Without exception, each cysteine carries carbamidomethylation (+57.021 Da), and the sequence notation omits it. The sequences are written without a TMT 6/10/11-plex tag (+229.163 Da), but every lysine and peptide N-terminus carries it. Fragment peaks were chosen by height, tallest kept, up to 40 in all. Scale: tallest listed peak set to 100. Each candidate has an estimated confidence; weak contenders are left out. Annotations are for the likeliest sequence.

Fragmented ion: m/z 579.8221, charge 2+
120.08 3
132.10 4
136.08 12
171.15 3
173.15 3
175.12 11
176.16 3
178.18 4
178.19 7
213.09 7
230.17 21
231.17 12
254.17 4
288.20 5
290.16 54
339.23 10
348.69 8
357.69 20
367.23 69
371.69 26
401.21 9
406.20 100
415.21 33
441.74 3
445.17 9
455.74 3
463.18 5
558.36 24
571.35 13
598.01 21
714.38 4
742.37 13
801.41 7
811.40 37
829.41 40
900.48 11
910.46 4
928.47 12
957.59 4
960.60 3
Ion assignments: 132.10 is y1, 231.17 is y2, 367.23 is b1, 742.37 is b4, 371.69 is b4²⁺, 829.41 is b5, 415.21 is b5²⁺, 928.47 is b6, 811.40 is b5-H2O, 406.20 is b5-H2O²⁺, 910.46 is b6-H2O, 455.74 is b6-H2O²⁺, 339.23 is a1, 714.38 is a4, 801.41 is a5, 900.48 is a6, 213.09 is internal-PD, 463.18 is internal-PDYS, 136.08 is imm. Y, 230.17 is tag ion
Likeliest peptide: HPDYSVVL (prob. 98%)
Calculated monoisotopic mass: 1157.6284 Da
Backbone bonds with an ion: 5 of 7
Taxon: Homo sapiens
Precursor neutral mass: 1157.630 Da

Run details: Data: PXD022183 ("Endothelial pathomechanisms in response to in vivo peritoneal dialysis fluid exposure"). Organism(s): Homo sapiens. Proteins were digested with trypsin. The instrument was Q Exactive, and the fragmentation method was HCD.